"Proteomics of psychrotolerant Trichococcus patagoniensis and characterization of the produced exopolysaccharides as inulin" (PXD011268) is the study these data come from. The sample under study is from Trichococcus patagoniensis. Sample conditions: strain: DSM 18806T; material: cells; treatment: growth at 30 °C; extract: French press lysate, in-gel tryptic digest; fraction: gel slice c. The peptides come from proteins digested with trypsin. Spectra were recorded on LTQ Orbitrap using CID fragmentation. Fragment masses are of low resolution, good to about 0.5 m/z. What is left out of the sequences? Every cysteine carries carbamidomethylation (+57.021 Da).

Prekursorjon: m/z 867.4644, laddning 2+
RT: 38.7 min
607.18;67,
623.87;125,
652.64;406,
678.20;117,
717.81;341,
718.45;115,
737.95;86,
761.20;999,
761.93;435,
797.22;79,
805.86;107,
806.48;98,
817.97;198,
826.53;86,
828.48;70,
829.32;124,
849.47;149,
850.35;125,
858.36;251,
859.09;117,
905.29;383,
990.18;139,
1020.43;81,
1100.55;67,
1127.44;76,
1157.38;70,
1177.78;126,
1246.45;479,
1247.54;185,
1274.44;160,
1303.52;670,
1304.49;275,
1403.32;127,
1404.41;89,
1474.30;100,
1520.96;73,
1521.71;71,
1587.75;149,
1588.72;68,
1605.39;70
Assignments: 607.18 is y5+, 678.20 is y6+ +A, 806.48 is y7+ +K, 905.29 is y8+ +V, 1020.43 is y9+ +D, 1246.45 is y11+ +PE, 623.87 is y11++, 1303.52 is y12+ +G, 652.64 is y12++, 717.81 is y13++ +M, 761.20 is y14++ +S, 817.97 is y15++ +L, 829.32 is b8+, 1127.44 is b11+ +VKA, 1274.44 is b12+ +F, 1403.32 is b13+ +E, 1474.30 is b14+ +A, 737.95 is b14++, 1587.75 is b15+ +L, 858.36 is precursor-H2O++, 859.09 is precursor-NH3++, 1247.54 is y11+ isotope, 1304.49 is y12+ isotope, 1404.41 is b13+ isotope, 1588.72 is b15+ isotope
Best candidate: VLSMGPEDVKAFEALK 0.99
Modified residues: none | Formula: C78H128N18O24S | Calculated monoisotopic mass: 1732.9070 Da | Cleavages seen: 14 of 15 | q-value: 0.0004 | Species: Trichococcus patagoniensis | Observed mass: 1732.914 Da | Residues whose order the peaks leave open: P6-E7